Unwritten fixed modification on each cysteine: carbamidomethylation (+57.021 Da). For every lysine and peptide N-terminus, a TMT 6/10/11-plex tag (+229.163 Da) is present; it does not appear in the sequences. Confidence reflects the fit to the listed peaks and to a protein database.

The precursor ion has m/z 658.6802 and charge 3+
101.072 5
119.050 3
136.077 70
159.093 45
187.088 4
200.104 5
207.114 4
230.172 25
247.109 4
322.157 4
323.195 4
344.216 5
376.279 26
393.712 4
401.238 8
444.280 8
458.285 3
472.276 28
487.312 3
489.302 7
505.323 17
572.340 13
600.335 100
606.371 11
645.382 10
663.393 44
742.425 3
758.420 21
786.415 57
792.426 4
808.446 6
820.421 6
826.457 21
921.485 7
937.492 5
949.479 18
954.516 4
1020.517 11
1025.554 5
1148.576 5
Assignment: NGAQWYAQYGTEK
Conf.: 0.99
Theoretical neutral mass: 1973.0049 Da | Precursor mass error: +7.0 ppm | Cleavages seen: 12 of 12 | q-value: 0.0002 | From protein: NADH dehydrogenase (Quinone) (Dhaf_1397, B8FNS8) | Residues: 335-347 | Organism: Desulfitobacterium hafniense | Residues whose order the peaks leave open: none
Peak annotations:
immonium Q: 101.07
immonium Y: 136.08
immonium W: 159.09
internal-AQ: 200.10
intact tag: 230.17
y4-H2O(2+): 323.20
b1: 344.22
y1: 376.28
b2: 401.24
a3: 444.28
b3: 472.28
y2-H2O: 487.31
y2: 505.32
a4: 572.34
b4: 600.34
y3: 606.37
y4-H2O: 645.38
y4: 663.39
a5: 758.42
b5: 786.42
y5-H2O: 808.45
y5: 826.46
a6: 921.49
y6-NH3: 937.49
b6: 949.48
y6: 954.52
b7: 1020.52
y7: 1025.55
b8: 1148.58

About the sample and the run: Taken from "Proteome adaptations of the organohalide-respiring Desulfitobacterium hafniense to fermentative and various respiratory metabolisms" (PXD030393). Biological source: Desulfitobacterium hafniense DCB-2. Sample conditions: strain: DCB-2; material: cells; extract: OFF-Gel peptide fraction; fraction: 07. Protease used: trypsin. The instrument in this experiment was Orbitrap Fusion Lumos; ions were fragmented by HCD.